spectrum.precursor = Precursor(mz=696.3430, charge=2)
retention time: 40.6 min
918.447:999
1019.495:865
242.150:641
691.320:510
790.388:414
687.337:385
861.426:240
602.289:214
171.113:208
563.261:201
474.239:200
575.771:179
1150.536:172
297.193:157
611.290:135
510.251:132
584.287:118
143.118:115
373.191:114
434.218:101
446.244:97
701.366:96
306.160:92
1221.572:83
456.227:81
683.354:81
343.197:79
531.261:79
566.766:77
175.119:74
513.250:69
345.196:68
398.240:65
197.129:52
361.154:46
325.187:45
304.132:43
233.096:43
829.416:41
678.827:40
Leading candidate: GLAMTGAVQEQMR
Certainty: 99%
Other contenders: -
Modifications: none | Formula: C56H98N18O19S2 | Protein: CDC42 small effector protein 1 (CDC42SE1, Q9NRR8) | Position in protein: 52-64 | Organism: Homo sapiens | Order not fixed by the main ion series: G1-L2
Fragment assignments:
918.447:999 <y8>
1019.495:865 <y9>
242.150:641 <b3>
691.320:510 <y5>
790.388:414 <y6>
687.337:385 <precursor-H2O++>
861.426:240 <y7>
602.289:214 <unassigned>
171.113:208 <b2>
563.261:201 <y4>
474.239:200 <b5>
575.771:179 <y10++>
1150.536:172 <y10>
297.193:157 <unassigned>
611.290:135 <y11++>
510.251:132 <y9++>
584.287:118 <b7-H2O>
143.118:115 <a2>
373.191:114 <b4>
434.218:101 <y3>
446.244:97 <a5>
701.366:96 <b8>
306.160:92 <y2>
1221.572:83 <y11>
456.227:81 <b5-H2O>
683.354:81 <b8-H2O>
343.197:79 <unassigned>
531.261:79 <b6>
566.766:77 <y10-H2O++>
175.119:74 <y1>
513.250:69 <b6-H2O>
345.196:68 <a4>
398.240:65 <unassigned>
197.129:52 <unassigned>
361.154:46 <internal AMTG>
325.187:45 <unassigned>
304.132:43 <internal AMT>
233.096:43 <internal MT>
829.416:41 <unassigned>
678.827:40 <unassigned>

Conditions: The sample comes from Homo sapiens. Fragmentation by HCD.